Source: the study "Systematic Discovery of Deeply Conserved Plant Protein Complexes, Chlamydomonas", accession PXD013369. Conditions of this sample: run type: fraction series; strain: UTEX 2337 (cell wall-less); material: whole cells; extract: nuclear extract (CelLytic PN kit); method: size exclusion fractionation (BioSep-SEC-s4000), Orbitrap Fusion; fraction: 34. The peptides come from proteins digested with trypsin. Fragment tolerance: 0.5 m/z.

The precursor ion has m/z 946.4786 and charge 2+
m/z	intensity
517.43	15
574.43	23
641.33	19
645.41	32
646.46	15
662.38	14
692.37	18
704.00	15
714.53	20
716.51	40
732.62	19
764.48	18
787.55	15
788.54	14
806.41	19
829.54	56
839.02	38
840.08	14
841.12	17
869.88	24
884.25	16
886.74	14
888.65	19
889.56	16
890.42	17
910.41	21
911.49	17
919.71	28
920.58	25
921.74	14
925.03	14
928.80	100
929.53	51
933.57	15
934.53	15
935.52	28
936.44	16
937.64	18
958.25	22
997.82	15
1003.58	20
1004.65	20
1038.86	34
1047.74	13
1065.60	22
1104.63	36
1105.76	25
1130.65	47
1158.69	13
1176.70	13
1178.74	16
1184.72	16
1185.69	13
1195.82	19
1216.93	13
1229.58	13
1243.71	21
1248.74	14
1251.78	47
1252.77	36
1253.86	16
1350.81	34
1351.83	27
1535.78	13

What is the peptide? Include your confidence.
GQAWVVFTDTAAATNALR 99%

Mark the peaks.
574.43 is y5, 645.41 is y6, 716.51 is y7, 787.55 is y8, 888.65 is y9, 1003.58 is y10, 1104.63 is y11, 1251.78 is y12, 1350.81 is y13, 641.33 is b6, 788.54 is b7, 889.56 is b8, 1176.70 is b11, 1158.69 is b11-H2O, 937.64 is p-H2O^2+, 646.46 is y6 isotope, 1105.76 is y11 isotope, 1252.77 is y12 isotope, 1351.83 is y13 isotope

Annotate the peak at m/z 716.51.
The signal at m/z 716.51 corresponds to y7, namely the last 7 residues (AATNALR), charge 1+.

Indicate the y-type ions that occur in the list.
y5, y6, y7, y8, y9, y10, y11, y12 and y13.

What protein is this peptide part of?
RRM domain-containing protein (CHLRE_13g566700v5, A0A2K3CZB9), residues 50 to 67.